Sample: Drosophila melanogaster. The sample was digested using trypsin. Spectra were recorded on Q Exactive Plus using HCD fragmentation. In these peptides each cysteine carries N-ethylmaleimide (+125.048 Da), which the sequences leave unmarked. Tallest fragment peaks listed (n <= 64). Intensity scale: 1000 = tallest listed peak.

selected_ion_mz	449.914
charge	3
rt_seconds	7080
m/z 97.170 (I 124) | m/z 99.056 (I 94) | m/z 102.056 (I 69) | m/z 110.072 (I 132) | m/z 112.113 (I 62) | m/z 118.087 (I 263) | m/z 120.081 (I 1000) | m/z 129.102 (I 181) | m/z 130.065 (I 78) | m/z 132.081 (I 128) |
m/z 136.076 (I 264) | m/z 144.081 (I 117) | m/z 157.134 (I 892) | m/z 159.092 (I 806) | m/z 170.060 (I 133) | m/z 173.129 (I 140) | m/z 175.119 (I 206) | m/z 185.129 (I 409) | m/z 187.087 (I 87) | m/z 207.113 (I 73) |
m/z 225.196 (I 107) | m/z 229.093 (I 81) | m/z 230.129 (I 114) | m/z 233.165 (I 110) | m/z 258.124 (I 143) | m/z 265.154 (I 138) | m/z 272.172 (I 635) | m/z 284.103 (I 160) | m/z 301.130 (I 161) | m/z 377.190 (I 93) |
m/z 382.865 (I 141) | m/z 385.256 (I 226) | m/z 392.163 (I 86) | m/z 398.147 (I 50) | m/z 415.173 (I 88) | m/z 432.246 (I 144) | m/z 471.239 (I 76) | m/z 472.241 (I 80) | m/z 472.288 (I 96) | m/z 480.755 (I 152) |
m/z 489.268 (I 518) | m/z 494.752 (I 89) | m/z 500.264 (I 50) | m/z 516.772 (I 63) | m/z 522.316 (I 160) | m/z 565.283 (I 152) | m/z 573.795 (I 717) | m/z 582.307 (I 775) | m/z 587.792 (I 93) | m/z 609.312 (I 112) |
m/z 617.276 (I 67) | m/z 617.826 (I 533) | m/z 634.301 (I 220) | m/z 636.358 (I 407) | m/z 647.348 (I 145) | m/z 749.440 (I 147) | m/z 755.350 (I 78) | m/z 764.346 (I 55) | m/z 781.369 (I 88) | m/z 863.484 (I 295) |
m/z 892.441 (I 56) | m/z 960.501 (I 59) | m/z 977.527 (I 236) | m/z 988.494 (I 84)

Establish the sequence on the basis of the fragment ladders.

The precursor m/z of 449.914 at charge 3+ translates to a neutral mass of 1346.720 Da.

The y-ion series, read from the C-terminus, with a start of 19.018 (water plus a proton):
y1 175.119: +156.101 = R
y2 272.172: +97.053 = P
y3 385.256: +113.084 = L/I
y4 522.316: +137.060 = H
y5 636.358: +114.042 = N
y6 749.440: +113.082 = L/I
y7 863.484: +114.044 = N
y8 977.527: +114.043 = N
Subtract the last y ion from the whole peptide (MH+): 370.20 = a stretch of undetermined residues

Reading, N- to C-terminus: <gap 370.20>NNLNHLPR (unresolved stretches are given as masses). Read L as L or I.

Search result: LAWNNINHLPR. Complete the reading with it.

LAW accounts for the 370.20 gap (calc. 370.200).
Calculated mass 1346.721 Da; observed 1346.720 Da.

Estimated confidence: confident, 99%
Peak labels:
- 157.134: a2
- 159.092: immonium W
- 582.307: y9^2
- 573.795: y9-NH3^2
- 272.172: y2
- 617.826: y10^2
- 489.268: y8^2
- 185.129: b2
- 636.358: y5
- 863.484: y7
- 977.527: y8
- 385.256: y3
- 175.119: y1
- 301.130: int WN
- 522.316: y4
- 480.755: y8-NH3^2
- 749.440: y6
- 432.246: y7^2
- 258.124: int AW
- 110.072: immonium H
- 230.129: int AW-CO
- 609.312: y10-NH3^2
- 415.173: int WNN
- 229.093: int NN
- 960.501: y8-NH3